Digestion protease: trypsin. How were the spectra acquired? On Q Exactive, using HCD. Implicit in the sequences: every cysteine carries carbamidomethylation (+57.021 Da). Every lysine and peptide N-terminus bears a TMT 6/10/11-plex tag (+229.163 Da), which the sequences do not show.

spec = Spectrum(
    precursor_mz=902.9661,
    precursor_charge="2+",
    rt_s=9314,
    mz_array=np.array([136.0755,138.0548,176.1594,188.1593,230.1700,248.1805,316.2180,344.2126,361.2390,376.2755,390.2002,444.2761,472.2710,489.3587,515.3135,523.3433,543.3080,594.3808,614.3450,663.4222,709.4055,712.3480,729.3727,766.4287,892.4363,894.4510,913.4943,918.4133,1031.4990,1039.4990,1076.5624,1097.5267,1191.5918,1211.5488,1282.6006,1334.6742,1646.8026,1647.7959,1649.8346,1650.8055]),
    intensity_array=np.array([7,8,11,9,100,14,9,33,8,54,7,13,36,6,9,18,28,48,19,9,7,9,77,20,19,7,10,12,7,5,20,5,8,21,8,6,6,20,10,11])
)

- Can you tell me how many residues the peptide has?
  It contains 12 residues.

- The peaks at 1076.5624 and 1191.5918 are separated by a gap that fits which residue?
  The spacing of 115.0294 matches aspartate (D), whose residue mass is 115.0269.

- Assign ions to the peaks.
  {"tag ion": 230.17, "b_5": 729.37, "y_1": 376.28, "y_3": 594.38, "b_2": 472.27, "b_1": 344.21, "b_3": 543.31, "b_9": 1211.55, "y_5": 766.43, "y_7": 1076.56, "b_6": 892.44, "b_4": 614.35, "y_2": 523.34, "a_2": 444.28, "y_6": 913.49, "a_3": 515.31, "a_1": 316.22, "b_5-NH3": 712.35, "y_8": 1191.59, "y_4": 709.41, "Imm-Y": 136.08, "parent-NH3++": 894.45, "b_7": 1039.50}

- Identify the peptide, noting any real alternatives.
  NQAADYFGDAFK
ID confidence: 0.99
Could also be: n/a

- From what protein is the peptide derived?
  Programmed cell death 6-interacting protein (PDCD6IP, Q8WUM4), residues 218 to 229.

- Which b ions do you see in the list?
  b1, b2, b3, b4, b5, b6, b7 and b9.

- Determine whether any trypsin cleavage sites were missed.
  No, none.